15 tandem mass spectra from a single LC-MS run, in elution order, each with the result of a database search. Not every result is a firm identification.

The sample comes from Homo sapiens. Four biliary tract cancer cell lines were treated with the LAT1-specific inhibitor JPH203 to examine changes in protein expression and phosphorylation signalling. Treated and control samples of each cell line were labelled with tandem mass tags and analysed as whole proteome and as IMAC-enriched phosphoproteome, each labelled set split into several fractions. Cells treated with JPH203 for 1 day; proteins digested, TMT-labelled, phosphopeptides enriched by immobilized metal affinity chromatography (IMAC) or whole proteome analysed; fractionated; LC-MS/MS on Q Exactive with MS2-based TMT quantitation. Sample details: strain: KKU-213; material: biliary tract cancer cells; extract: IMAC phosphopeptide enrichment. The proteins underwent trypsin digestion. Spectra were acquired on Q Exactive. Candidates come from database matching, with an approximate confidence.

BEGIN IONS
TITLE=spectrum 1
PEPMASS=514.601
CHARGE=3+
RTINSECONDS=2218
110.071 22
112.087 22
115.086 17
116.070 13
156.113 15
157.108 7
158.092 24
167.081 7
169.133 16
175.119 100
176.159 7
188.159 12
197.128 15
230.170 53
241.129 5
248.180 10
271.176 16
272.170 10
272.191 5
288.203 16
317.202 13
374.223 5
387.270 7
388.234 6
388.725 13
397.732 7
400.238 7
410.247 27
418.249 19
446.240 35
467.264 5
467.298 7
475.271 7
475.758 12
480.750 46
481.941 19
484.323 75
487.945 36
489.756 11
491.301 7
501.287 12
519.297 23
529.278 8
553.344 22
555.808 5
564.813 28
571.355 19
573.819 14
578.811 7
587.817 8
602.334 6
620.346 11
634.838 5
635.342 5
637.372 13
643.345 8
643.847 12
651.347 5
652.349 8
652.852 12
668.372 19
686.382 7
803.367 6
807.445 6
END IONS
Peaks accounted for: 175.119: y1, 288.203: y2, 387.270: y3, 484.323: y4, 317.202: b1, 418.249: b2, 519.297: b3, 620.346: b4, 388.725: b5²⁺, 446.240: b6²⁺, 157.108: y1-H2O, 158.092: y1-NH3, 271.176: y2-NH3, 467.298: y4-NH3, 553.344: y5-H3PO4, 668.372: y6-H3PO4, 400.238: b2-H2O, 501.287: b3-H2O, 602.334: b4-H2O, 480.750: b7-H3PO4²⁺, 529.278: b8-H3PO4²⁺, 578.811: b9-H3PO4²⁺, 491.301: a3, 481.941: parent-H3PO4³⁺, 169.133: int(PV-CO), 197.128: int(PV), 112.087: Imm-R-NH3, 230.170: cleaved tag
Candidates: {"(tmt)-STTTRDS(ph)PVLR": "near certain, 99%"}

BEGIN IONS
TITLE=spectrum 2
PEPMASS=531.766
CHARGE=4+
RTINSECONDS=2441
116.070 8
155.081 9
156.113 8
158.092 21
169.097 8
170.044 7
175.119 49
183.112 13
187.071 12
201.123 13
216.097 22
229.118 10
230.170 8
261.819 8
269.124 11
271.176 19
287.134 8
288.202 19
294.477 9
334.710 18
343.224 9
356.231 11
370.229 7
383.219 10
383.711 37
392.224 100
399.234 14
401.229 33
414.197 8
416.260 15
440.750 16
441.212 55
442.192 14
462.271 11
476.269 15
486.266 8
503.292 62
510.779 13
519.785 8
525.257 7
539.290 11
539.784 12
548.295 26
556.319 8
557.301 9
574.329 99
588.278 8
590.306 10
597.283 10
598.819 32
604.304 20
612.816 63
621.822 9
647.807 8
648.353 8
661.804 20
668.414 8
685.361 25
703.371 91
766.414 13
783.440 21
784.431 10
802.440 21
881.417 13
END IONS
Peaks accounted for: 175.119: y1, 288.202: y2, 416.260: y3, 503.292: y4, 574.329: y5, 703.371: y6, 802.440: y7, 881.417: b5, 441.212: b5²⁺, 294.477: b5³⁺, 525.257: b7²⁺, 597.283: b9²⁺, 661.804: b10²⁺, 158.092: y1-NH3, 271.176: y2-NH3, 399.234: y3-NH3, 486.266: y4-NH3, 556.319: y5-H2O, 557.301: y5-NH3, 685.361: y6-H2O, 784.431: y7-H2O, 668.414: b4-H3PO4, 334.710: b4-H3PO4²⁺, 783.440: b5-H3PO4, 392.224: b5-H3PO4²⁺, 440.750: b6-H3PO4²⁺, 476.269: b7-H3PO4²⁺, 519.785: b8-H3PO4²⁺, 548.295: b9-H3PO4²⁺, 588.278: b9-H2O²⁺, 612.816: b10-H3PO4²⁺, 169.097: int(PA), 187.071: int(GE), 201.123: int(EV-CO), 216.097: int(SQ), 229.118: int(EV), 269.124: int(ASQ-H2O), 287.134: int(ASQ), 442.192: int(PASGE), 230.170: cleaved tag
Candidates: {"(tmt)-RRGS(ph)DPASGEVEASQLR": "near certain, 99%"}

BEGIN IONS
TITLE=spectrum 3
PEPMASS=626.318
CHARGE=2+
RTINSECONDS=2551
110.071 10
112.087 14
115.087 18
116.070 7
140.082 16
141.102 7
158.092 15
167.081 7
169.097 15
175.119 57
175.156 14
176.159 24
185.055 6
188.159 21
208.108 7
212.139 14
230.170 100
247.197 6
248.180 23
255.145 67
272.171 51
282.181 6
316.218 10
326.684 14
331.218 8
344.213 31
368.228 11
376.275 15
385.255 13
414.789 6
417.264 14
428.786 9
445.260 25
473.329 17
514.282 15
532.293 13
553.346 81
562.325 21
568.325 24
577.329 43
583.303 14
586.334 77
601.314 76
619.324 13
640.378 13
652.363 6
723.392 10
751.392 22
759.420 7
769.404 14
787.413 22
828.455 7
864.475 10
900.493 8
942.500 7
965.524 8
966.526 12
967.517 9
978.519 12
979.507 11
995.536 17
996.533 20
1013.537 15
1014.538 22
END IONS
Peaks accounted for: 175.119: y1, 272.171: y2, 385.255: y3, 553.346: y5, 344.213: b1, 445.260: b2, 532.293: b3, 158.092: y1-NH3, 255.145: y2-NH3, 368.228: y3-NH3, 514.282: b3-H2O, 601.314: b4-H3PO4, 769.404: b6-H3PO4, 316.218: a1, 417.264: a2, 577.329: parent-H3PO4²⁺, 141.102: int(PA-CO), 169.097: int(PA), 282.181: int(PAL), 112.087: Imm-R-NH3, 230.170: cleaved tag
Candidates: {"(tmt)-NTSS(ph)PALPR": "toss-up, 60%", "(tmt)-NTS(ph)SPALPR": "long shot, 35%"}
Too few site-determining ions to place the modification firmly.

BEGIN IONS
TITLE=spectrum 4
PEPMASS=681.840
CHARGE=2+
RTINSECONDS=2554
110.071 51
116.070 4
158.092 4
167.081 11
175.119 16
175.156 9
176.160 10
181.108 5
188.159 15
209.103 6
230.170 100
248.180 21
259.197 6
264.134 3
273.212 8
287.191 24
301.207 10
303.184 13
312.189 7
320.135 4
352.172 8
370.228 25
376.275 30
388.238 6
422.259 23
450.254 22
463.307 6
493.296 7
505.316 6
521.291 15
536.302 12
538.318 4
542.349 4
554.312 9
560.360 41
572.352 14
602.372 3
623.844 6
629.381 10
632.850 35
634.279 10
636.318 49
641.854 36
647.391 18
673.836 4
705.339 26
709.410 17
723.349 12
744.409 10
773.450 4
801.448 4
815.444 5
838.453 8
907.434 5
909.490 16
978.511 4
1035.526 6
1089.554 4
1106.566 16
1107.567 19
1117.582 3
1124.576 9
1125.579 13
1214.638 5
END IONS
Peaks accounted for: 376.275: y1, 463.307: y2, 560.360: y3, 287.191: b1, 450.254: b2, 521.291: b3, 636.318: b4, 542.349: y3-H2O, 629.381: y4-H3PO4, 744.409: y5-H3PO4, 815.444: y6-H3PO4, 978.511: y7-H3PO4, 705.339: b5-H3PO4, 259.197: a1, 422.259: a2, 493.296: a3, 632.850: parent-H3PO4²⁺, 230.170: cleaved tag
Candidates: {"(tmt)-GYADS(ph)PSK(tmt)": "near certain, 99%"}

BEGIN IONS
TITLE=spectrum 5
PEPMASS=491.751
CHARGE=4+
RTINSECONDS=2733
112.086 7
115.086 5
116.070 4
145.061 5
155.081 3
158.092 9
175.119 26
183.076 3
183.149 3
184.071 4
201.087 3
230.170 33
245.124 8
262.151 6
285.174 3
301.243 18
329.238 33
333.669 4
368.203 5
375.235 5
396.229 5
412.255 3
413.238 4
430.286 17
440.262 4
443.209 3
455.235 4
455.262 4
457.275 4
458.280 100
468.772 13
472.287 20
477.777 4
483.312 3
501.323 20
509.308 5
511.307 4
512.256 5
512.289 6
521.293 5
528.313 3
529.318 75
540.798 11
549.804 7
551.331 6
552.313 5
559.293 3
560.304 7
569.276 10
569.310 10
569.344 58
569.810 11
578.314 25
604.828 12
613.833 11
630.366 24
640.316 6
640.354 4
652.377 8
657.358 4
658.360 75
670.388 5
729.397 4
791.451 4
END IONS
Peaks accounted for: 175.119: y1, 262.151: y2, 375.235: y3, 472.287: y4, 569.344: y5, 285.174: y5²⁺, 329.238: b1, 458.280: b2, 529.318: b3, 658.360: b4, 729.397: b5, 158.092: y1-NH3, 245.124: y2-NH3, 455.262: y4-NH3, 551.331: y5-H2O, 552.313: y5-NH3, 652.377: y6-H3PO4, 468.772: y9-H3PO4²⁺, 512.289: y10-H3PO4²⁺, 540.798: y11-H3PO4²⁺, 569.310: y12-H3PO4²⁺, 604.828: y13-H3PO4²⁺, 511.307: b3-H2O, 640.354: b4-H2O, 301.243: a1, 430.286: a2, 501.323: a3, 630.366: a4, 145.061: int(GS), 183.076: int(EA-H2O), 201.087: int(EA), 112.086: Imm-R-NH3, 230.170: cleaved tag, 569.810: y12-H3PO4²⁺ isotope
Candidates: {"(tmt)-VEAEAGGSGART(ph)PPLSR": "likely, 75%", "(tmt)-VEAEAGGS(ph)GARTPPLSR": "long shot, 20%"}
Too few site-determining ions to place the modification firmly.

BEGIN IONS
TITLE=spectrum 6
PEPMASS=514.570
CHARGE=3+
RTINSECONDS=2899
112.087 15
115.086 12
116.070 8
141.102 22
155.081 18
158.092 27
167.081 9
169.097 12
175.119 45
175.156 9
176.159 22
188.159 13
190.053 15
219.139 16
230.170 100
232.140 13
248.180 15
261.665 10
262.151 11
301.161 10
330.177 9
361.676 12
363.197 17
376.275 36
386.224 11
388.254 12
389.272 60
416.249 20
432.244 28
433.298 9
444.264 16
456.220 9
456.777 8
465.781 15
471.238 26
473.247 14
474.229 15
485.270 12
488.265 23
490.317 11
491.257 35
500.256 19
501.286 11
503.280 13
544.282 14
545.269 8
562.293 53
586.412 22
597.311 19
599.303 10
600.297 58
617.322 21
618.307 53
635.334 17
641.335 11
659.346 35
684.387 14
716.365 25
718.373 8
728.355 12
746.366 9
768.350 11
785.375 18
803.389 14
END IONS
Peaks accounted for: 175.119: y1, 262.151: y2, 363.197: y3, 491.257: y4, 562.293: y5, 659.346: y6, 330.177: y6²⁺, 716.365: y7, 416.249: b1, 158.092: y1-NH3, 473.247: y4-H2O, 474.229: y4-NH3, 544.282: y5-H2O, 545.269: y5-NH3, 641.335: y6-H2O, 485.270: b2-H3PO4, 600.297: b3-H3PO4, 728.355: b4-H3PO4, 785.375: b5-H3PO4, 388.254: a1, 112.087: Imm-R-NH3, 230.170: cleaved tag
Candidates: {"(tmt)-WS(ph)DQGPAQTSR": "near certain, 99%"}

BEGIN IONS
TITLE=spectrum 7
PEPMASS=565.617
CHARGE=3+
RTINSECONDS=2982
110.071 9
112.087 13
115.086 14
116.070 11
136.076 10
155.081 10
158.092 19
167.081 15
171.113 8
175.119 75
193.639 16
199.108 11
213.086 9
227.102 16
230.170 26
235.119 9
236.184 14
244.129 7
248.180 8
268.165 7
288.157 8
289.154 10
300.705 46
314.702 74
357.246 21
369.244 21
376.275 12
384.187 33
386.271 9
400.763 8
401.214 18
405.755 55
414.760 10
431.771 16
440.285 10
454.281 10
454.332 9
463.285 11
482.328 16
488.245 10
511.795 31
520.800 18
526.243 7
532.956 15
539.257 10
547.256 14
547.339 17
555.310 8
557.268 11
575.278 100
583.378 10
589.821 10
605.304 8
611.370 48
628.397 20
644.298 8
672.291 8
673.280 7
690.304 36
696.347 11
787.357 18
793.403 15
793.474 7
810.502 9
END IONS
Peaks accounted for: 175.119: y1, 401.214: y3, 488.245: y4, 575.278: y5, 690.304: y6, 787.357: y7, 386.271: b1, 193.639: b1²⁺, 628.397: b3, 314.702: b3²⁺, 696.347: b10²⁺, 158.092: y1-NH3, 384.187: y3-NH3, 557.268: y5-H2O, 672.291: y6-H2O, 673.280: y6-NH3, 482.328: b2-NH3, 611.370: b3-NH3, 810.502: b5-H3PO4, 405.755: b5-H3PO4²⁺, 454.281: b6-H3PO4²⁺, 511.795: b7-H3PO4²⁺, 555.310: b8-H3PO4²⁺, 532.956: parent-H3PO4³⁺, 199.108: int(PE-CO), 213.086: int(PD), 227.102: int(PE), 112.087: Imm-R-NH3, 230.170: cleaved tag
Candidates: {"(tmt)-RLEIS(ph)PDSSPER": "near certain, 99%"}

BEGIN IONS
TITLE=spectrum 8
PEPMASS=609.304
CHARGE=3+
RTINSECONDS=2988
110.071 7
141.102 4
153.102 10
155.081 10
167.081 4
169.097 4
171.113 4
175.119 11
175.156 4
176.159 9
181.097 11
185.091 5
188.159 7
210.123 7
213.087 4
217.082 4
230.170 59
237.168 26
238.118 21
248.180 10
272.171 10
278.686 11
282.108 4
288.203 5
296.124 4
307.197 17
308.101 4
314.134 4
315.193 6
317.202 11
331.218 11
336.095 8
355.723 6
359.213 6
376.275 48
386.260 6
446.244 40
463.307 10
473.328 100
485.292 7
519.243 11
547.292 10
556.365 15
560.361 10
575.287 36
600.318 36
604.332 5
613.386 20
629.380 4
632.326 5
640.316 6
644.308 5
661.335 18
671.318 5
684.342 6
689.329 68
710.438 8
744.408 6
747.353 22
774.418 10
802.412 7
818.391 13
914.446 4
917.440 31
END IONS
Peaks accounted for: 376.275: y1, 473.328: y2, 237.168: y2²⁺, 331.218: b1, 446.244: b2, 575.287: b3, 689.329: b4, 802.412: b5, 917.440: b6, 556.365: y3-H3PO4, 278.686: y3-H3PO4²⁺, 613.386: y4-H3PO4, 307.197: y4-H3PO4²⁺, 710.438: y5-H3PO4, 355.723: y5-H3PO4²⁺, 671.318: b4-H2O, 547.292: a3, 661.335: a4, 774.418: a5, 155.081: int(PG), 217.082: int(DT), 296.124: int(DTP-H2O), 314.134: int(DTP), 336.095: int(PGT(ph)), 230.170: cleaved tag
Candidates: {"(tmt)-TDENIDTPGT(ph)PK(tmt)": "near certain, 99%"}

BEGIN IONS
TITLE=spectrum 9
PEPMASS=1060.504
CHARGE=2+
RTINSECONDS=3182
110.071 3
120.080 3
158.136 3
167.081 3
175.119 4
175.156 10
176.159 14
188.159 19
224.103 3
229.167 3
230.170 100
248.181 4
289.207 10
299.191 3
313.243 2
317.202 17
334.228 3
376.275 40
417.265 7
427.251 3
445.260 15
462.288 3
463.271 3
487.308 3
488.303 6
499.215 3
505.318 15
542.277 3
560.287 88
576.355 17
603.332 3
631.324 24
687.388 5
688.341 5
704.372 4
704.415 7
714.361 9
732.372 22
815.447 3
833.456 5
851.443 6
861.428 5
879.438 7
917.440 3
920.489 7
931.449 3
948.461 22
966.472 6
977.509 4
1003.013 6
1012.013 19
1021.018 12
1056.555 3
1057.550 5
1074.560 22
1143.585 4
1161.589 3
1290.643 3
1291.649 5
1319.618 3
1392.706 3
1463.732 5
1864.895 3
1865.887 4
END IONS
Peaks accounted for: 376.275: y1, 505.318: y2, 576.355: y3, 704.415: y4, 833.456: y5, 920.489: y6, 977.509: y7, 1074.560: y8, 317.202: b1, 445.260: b2, 560.287: b3, 631.324: b4, 732.372: b5, 879.438: b6, 487.308: y2-H2O, 687.388: y4-NH3, 815.447: y5-H2O, 1056.555: y8-H2O, 1143.585: y9-H3PO4, 1290.643: y10-H3PO4, 427.251: b2-H2O, 542.277: b3-H2O, 714.361: b5-H2O, 861.428: b6-H2O, 948.461: b7-H3PO4, 289.207: a1, 417.265: a2, 603.332: a4, 704.372: a5, 851.443: a6, 499.215: int(PGSEQ), 120.080: Imm-F, 230.170: cleaved tag, 1291.649: y10-H3PO4 isotope
Candidates: {"(tmt)-SQDATFS(ph)PGSEQAEK(tmt)": "near certain, 99%"}

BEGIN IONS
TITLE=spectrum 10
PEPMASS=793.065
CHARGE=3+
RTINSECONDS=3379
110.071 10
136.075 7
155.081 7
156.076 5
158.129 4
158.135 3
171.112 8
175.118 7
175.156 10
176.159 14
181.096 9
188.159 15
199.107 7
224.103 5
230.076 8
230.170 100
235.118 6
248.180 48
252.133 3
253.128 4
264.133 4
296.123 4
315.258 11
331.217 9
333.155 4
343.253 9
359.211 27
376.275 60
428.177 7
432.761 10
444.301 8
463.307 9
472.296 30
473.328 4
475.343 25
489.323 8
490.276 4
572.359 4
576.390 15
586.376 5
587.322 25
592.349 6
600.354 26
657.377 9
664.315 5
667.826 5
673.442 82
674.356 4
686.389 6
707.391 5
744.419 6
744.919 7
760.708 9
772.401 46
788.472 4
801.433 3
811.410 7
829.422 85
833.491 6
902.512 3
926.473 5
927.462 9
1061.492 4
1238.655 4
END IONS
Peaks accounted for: 376.275: y1, 475.343: y2, 576.390: y3, 673.442: y4, 788.472: y5, 902.512: y6, 359.211: b1, 472.296: b2, 600.354: b3, 657.377: b4, 772.401: b5, 829.422: b6, 926.473: b7, 811.410: b6-H2O, 331.217: a1, 444.301: a2, 572.359: a3, 801.433: a6, 155.081: int(GP), 171.112: int(PT-CO), 181.096: int(PT-H2O), 199.107: int(PT), 230.076: int(ND), 252.133: int(GPP), 428.177: int(PTND), 230.170: cleaved tag
Candidates: {"(tmt)-ELQGDGPPSS(ph)PTNDPTVK(tmt)": "likely, 75%", "(tmt)-ELQGDGPPS(ph)SPTNDPTVK(tmt)": "long shot, 15%", "(tmt)-ELQGDGPPSSPT(ph)NDPTVK(tmt)": "long shot, 10%"}
Too few site-determining ions to place the modification firmly.

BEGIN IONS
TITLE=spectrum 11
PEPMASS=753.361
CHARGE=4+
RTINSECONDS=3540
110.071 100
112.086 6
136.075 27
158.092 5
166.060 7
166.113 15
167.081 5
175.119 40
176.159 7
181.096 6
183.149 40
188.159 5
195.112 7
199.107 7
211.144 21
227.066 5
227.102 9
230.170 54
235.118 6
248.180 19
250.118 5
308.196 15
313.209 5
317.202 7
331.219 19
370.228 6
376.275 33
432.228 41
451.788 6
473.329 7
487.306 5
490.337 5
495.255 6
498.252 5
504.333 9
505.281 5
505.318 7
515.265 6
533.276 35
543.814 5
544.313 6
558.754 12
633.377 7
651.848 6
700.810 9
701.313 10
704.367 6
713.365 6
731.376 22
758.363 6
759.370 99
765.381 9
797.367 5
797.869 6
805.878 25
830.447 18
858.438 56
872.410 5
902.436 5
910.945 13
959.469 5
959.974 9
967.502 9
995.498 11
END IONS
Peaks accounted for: 175.119: y1, 331.219: y2, 166.113: y2²⁺, 558.754: y9²⁺, 317.202: b1, 432.228: b2, 533.276: b3, 759.370: b5, 858.438: b6, 995.498: b7, 498.252: b7²⁺, 651.848: b10²⁺, 158.092: y1-NH3, 313.209: y2-H2O, 700.810: y12-H3PO4²⁺, 805.878: y14-H3PO4²⁺, 910.945: y16-H3PO4²⁺, 959.469: y17-H3PO4²⁺, 515.265: b3-H2O, 505.281: a3, 731.376: a5, 830.447: a6, 967.502: a7, 181.096: int(TP-H2O), 183.149: int(PL-CO), 195.112: int(PP), 199.107: int(TP), 211.144: int(PL), 227.102: int(PE), 235.118: int(HP), 308.196: int(PPL), 110.071: Imm-H, 112.086: Imm-R-NH3, 230.170: cleaved tag, 701.313: y12-H3PO4²⁺ isotope, 959.974: y17-H3PO4²⁺ isotope
Candidates: {"(tmt)-SDTPEVHPPLPISQS(ph)PENESNDRR": "likely, 70%", "(tmt)-SDTPEVHPPLPIS(ph)QSPENESNDRR": "long shot, 20%", "(tmt)-SDTPEVHPPLPISQSPENES(ph)NDRR": "long shot, 5%"}
Too few site-determining ions to place the modification firmly.

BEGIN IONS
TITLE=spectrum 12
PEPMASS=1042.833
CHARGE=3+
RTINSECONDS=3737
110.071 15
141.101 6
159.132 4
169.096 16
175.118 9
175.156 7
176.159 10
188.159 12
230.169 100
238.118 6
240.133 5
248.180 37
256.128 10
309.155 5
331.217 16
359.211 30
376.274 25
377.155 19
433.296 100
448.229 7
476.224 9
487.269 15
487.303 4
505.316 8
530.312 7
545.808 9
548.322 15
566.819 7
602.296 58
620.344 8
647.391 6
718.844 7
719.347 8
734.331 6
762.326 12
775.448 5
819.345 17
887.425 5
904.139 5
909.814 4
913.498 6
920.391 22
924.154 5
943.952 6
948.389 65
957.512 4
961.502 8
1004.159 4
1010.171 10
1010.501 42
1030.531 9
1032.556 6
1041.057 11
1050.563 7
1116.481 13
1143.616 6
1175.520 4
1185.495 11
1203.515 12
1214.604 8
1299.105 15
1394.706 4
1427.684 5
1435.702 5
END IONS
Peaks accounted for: 376.274: y1, 433.296: y2, 548.322: y3, 647.391: y4, 775.448: y5, 359.211: b1, 487.269: b2, 602.296: b3, 762.326: b4, 819.345: b5, 948.389: b6, 1116.481: b8, 1203.515: b9, 530.312: y3-H2O, 1030.531: y8-H3PO4, 1143.616: y9-H3PO4, 913.498: y16-H3PO4²⁺, 1041.057: y19-H3PO4²⁺, 1185.495: b9-H2O, 331.217: a1, 734.331: a4, 920.391: a6, 1175.520: a9, 1010.171: parent-H3PO4³⁺, 141.101: int(PA-CO), 169.096: int(PA), 238.118: int(PAS-H2O), 240.133: int(PAA), 256.128: int(PAS), 230.169: cleaved tag
Candidates: {"(tmt)-EQDC(cam)GEPASPAASISRLS(ph)GEQVDGK(tmt)": "likely, 80%", "(tmt)-EQDC(cam)GEPASPAASIS(ph)RLSGEQVDGK(tmt)": "long shot, 10%", "(tmt)-EQDC(cam)GEPASPAAS(ph)ISRLSGEQVDGK(tmt)": "long shot, 10%"}
Too few site-determining ions to place the modification firmly.

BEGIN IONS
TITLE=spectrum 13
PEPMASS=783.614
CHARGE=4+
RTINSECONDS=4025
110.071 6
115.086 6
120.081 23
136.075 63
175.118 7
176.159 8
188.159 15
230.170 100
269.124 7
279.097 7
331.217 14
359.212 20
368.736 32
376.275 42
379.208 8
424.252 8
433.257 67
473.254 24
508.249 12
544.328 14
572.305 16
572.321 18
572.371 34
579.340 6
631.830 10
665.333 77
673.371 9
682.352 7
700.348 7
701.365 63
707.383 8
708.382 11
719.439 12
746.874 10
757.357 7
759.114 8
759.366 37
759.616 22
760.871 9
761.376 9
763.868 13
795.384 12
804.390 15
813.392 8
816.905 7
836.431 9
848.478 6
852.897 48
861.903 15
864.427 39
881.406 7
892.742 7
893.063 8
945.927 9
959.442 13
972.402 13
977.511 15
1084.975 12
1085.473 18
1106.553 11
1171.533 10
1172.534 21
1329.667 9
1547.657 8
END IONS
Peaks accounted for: 376.275: y1, 368.736: y4²⁺, 433.257: y5²⁺, 572.305: y7²⁺, 1329.667: y9, 665.333: y9²⁺, 359.212: b1, 473.254: b2, 572.321: b3, 701.365: b4, 864.427: b5, 977.511: b6, 1106.553: b7, 631.830: b8²⁺, 760.871: b10²⁺, 572.371: y3-NH3, 719.439: y4-NH3, 848.478: y5-NH3, 424.252: y5-H2O²⁺, 757.357: y11-H3PO4²⁺, 795.384: b11-H3PO4²⁺, 852.897: b12-H3PO4²⁺, 881.406: b13-H3PO4²⁺, 945.927: b14-H3PO4²⁺, 1084.975: b16-H3PO4²⁺, 331.217: a1, 544.328: a3, 673.371: a4, 836.431: a5, 759.114: parent-H3PO4⁴⁺, 279.097: int(YD), 120.081: Imm-F, 136.075: Imm-Y, 230.170: cleaved tag, 761.376: b10²⁺ isotope, 1085.473: b16-H3PO4²⁺ isotope
Candidates: {"(tmt)-ENVEYIEREES(ph)DGEYDEFGRK(tmt)": "near certain, 99%"}

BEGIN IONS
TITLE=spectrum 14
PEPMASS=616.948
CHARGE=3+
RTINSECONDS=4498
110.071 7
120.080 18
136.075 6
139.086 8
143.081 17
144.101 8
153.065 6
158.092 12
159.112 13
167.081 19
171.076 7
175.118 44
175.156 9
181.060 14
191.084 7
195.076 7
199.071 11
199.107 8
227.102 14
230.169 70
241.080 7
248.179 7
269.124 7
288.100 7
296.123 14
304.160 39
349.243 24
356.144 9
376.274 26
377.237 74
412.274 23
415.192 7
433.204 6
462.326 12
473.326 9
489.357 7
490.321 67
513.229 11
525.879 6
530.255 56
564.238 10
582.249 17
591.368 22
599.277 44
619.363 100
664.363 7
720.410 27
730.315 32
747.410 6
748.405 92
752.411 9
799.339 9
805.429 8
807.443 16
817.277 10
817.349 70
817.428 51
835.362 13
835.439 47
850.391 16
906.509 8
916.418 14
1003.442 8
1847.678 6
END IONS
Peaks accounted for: 175.118: y1, 304.160: y2, 433.204: y3, 530.255: y4, 377.237: b1, 490.321: b2, 619.363: b3, 748.405: b4, 835.439: b5, 158.092: y1-NH3, 415.192: y3-H2O, 513.229: y4-NH3, 599.277: y5-H3PO4, 730.315: y6-H3PO4, 817.349: y7-H3PO4, 916.418: y8-H3PO4, 1003.442: y9-H3PO4, 817.428: b5-H2O, 349.243: a1, 462.326: a2, 591.368: a3, 720.410: a4, 807.443: a5, 199.107: int(PE-CO), 227.102: int(PE), 356.144: int(PEE), 120.080: Imm-F, 230.169: cleaved tag
Candidates: {"(tmt)-FLEESVSMS(ph)PEER": "near certain, 99%"}

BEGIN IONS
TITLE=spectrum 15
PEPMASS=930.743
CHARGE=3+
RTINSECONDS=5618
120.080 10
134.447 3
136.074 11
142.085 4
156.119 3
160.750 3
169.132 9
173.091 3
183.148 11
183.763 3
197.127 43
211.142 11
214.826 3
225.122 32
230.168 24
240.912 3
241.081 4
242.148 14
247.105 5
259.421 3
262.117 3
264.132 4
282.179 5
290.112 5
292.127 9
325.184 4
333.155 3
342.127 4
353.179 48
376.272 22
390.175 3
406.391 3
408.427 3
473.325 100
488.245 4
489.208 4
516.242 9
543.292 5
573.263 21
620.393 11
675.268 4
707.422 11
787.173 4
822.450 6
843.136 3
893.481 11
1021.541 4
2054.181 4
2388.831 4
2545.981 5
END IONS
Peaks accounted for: 376.272: y1, 473.325: y2, 620.393: y3, 707.422: y4, 822.450: y5, 893.481: y6, 1021.541: y8, 225.122: b2-H3PO4, 353.179: b3-H3PO4, 516.242: b4-H3PO4, 573.263: b5-H3PO4, 183.148: int(PL-CO), 211.142: int(PL), 242.148: int(LQ), 264.132: int(QY-CO), 282.179: int(PLA), 292.127: int(QY), 120.080: Imm-F, 136.074: Imm-Y, 230.168: cleaved tag
Candidates: {"(ac)-S(ph)LQYGAEET(ph)PLAGSYGAADSFPK(tmt)": "likely, 65%", "(ac)-S(ph)LQYGAEETPLAGS(ph)YGAADSFPK(tmt)": "long shot, 20%", "(ac)-S(ph)LQYGAEETPLAGSY(ph)GAADSFPK(tmt)": "long shot, 10%"}
Too few site-determining ions to place the modification firmly.